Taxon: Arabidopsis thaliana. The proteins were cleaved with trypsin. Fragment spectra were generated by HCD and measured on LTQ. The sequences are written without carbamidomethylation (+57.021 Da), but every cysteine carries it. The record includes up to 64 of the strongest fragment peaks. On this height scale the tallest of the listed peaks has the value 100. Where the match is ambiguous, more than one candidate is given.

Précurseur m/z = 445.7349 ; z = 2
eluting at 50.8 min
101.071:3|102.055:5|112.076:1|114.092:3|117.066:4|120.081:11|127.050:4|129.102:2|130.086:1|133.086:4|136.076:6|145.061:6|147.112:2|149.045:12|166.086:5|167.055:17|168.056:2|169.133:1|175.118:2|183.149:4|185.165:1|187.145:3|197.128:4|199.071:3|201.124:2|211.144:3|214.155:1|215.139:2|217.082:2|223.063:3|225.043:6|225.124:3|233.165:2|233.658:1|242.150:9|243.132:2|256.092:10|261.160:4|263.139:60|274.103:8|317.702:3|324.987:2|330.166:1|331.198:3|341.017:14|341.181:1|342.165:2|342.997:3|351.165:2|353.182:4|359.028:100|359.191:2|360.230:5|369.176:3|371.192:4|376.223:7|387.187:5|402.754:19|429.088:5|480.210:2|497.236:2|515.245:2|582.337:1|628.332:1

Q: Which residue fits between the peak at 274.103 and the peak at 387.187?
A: The gap amounts to 113.084; the matching residue is leucine or isoleucine (L/I) at residue mass 113.084.

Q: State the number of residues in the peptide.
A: 8 residues long.

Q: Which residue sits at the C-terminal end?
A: The residue is phenylalanine (F).

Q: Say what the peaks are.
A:
- 166.086: y1+
- 263.139: y2+
- 376.223: y3+
- 145.061: b2+
- 274.103: b3+
- 387.187: b4+
- 515.245: b5+
- 628.332: b6+
- 127.050: b2-H2O+
- 256.092: b3-H2O+
- 369.176: b4-H2O+
- 497.236: b5-H2O+
- 117.066: a2+
- 359.191: a4+
- 330.166: internal-SEL
- 353.182: internal-ELQ-H2O
- 371.192: internal-ELQ
- 101.071: imm Q
- 102.055: imm E
- 120.081: imm F

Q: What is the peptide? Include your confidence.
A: GSELQLPF - firm, 99%

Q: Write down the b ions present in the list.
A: b2, b3, b4, b5 and b6.

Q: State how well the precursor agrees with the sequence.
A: The calculated value is m/z 445.7345, and the resulting error is +0.8 ppm.